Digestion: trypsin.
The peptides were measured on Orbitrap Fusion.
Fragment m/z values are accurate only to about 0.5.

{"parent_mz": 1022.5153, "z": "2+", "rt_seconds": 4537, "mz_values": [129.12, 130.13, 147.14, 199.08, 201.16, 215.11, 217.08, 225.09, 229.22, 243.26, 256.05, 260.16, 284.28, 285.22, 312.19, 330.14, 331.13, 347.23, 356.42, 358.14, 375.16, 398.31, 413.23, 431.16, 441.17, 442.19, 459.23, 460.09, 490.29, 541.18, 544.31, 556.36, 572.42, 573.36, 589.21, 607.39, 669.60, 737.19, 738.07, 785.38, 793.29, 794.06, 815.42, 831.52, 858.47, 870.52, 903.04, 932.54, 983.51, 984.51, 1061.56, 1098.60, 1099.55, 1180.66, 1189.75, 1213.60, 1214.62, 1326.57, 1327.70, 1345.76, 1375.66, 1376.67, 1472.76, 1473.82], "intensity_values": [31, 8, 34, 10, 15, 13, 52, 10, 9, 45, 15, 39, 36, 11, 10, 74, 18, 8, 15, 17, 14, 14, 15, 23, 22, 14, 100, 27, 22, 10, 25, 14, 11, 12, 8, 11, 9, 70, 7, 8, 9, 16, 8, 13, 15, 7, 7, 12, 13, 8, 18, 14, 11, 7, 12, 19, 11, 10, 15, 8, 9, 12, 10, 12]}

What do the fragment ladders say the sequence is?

In neutral form, the 2+ precursor at m/z 1022.5153 has a mass of 2043.016 Da.

y ions in order from the C-terminus, measured from water plus a proton (19.018):
y1 147.14: +128.12 = K/Q
y2 260.16: +113.02 = L/I
y3 375.16: +115.00 = D
y4 490.29: +115.13 = D
y5 589.21: +98.92 = V
y7 831.52: +242.31 = a gap that could be E + L/I, or K/Q + N
y8 932.54: +101.02 = T
y10 1189.75: +257.21 = a gap that could be A + W, or C(+57.02) + P, or E + K/Q, or R + T
y11 1375.66: +185.91 = W
y12 1472.76: +97.10 = P
Subtracting the last y ion from MH+: 571.26 = a stretch that the mass alone does not identify

b ladder (N-terminus first), start = proton (1.007):
b2 217.08: +216.07 = a gap that could be D + T, or E + S
b3 330.14: +113.06 = L/I
b4 459.23: +129.09 = E
b5 572.42: +113.19 = L/I
b 984.51: +412.09 = a stretch that the mass alone does not identify
b 1213.60: +229.09 = a gap that could be D + N, or K/Q + T
b 1327.70: +114.10 = N

The complement of y 1189.75 lies 129.23 from b 984.51: E
The complement of y 932.54 lies 127.98 from b 984.51: K/Q
The complement of y 589.21 lies 128.12 from b 1327.70: K/Q

What the steps support is [gap 216.07]LELPWE(K/Q)TN(K/Q)VDDL(K/Q); they leave the rest open. Mass does not tell L from I, so L stands for either.

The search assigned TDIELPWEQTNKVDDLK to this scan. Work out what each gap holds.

216.07: TD, 216.075 by calculation
The whole peptide comes to 2043.016 Da, against 2043.016 measured.

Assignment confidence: 0.99
Identified fragments: 147.14 y1, 260.16 y2, 375.16 y3, 490.29 y4, 589.21 y5, 831.52 y7, 932.54 y8, 1189.75 y10, 1375.66 y11, 1472.76 y12, 737.19 y12++, 217.08 b2, 330.14 b3, 459.23 b4, 572.42 b5, 984.51 b8, 1213.60 b10, 1327.70 b11, 129.12 y1-H2O, 243.26 y2-NH3, 358.14 y3-NH3, 199.08 b2-H2O, 312.19 b3-H2O, 441.17 b4-H2O, 431.16 a4, 544.31 a5, 460.09 b4 iso1, 1214.62 b10 iso1, 1473.82 y12 iso1